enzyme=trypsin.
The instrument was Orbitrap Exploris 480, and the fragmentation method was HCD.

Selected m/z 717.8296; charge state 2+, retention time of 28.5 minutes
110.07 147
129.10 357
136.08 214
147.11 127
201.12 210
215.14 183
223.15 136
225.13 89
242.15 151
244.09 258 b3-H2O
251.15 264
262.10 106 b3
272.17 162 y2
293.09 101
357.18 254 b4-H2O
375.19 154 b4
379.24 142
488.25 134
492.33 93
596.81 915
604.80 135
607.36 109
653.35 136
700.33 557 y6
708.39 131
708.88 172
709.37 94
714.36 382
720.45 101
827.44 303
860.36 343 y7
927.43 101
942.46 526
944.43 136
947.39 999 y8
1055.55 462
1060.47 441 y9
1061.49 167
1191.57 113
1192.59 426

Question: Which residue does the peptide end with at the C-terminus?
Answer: Arginine, R.

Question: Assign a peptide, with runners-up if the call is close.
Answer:
#1 SSSLLSC(+57.02)PDSEPR | near certain